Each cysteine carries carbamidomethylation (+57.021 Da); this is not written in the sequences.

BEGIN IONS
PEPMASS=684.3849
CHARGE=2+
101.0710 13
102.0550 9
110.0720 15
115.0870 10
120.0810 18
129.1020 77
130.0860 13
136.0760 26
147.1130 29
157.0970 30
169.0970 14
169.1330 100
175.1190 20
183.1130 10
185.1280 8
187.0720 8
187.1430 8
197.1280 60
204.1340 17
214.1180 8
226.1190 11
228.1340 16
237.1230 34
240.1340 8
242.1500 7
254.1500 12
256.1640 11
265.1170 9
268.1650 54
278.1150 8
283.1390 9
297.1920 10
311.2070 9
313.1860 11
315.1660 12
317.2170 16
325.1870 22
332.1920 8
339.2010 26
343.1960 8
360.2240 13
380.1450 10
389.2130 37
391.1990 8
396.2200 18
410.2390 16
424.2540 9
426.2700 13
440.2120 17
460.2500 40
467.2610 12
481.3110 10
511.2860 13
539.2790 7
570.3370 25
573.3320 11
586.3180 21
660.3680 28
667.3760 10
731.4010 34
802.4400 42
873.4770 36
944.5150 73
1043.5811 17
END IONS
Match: VGAPVAAAASIAGQGK - confident, 99%
Elemental formula: C59H102N18O19; Theoretical neutral mass: 1366.7569 Da; Mass error: -1.2 ppm; Share of listed intensity explained: 68%; From protein: Pre-mRNA-processing ATP-dependent RNA helicase prp-5 (prp-5, Q7SH33); Location: 284-299; Taxon: Neurospora crassa; Neutral mass: 1366.755 Da
Assigned peaks: [(101.0710, "imm Q"), (129.1020, "a2"), (130.0860, "y1-NH3"), (147.1130, "y1"), (157.0970, "b2"), (169.0970, "int(AP)"), (169.1330, "int(PV-CO)"), (185.1280, "int(IA)"), (197.1280, "int(PV)"), (204.1340, "y2"), (214.1180, "int(AAA)"), (226.1190, "int(GAP)"), (228.1340, "b3"), (242.1500, "int(VAA)"), (268.1650, "int(APV)"), (297.1920, "a4"), (313.1860, "int(VAAA)"), (315.1660, "y3-NH3"), (325.1870, "b4"), (332.1920, "y3"), (339.2010, "int(APVA)"), (343.1960, "int(AASI)"), (389.2130, "y4"), (410.2390, "int(PVAAA)"), (424.2540, "b5"), (460.2500, "y5"), (573.3320, "y6"), (660.3680, "y7"), (731.4010, "y8"), (802.4400, "y9"), (873.4770, "y10"), (944.5150, "y11"), (1043.5811, "y12")]

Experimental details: Sample: Neurospora crassa. Enzyme used for proteolysis: trypsin. Measured on Q Exactive.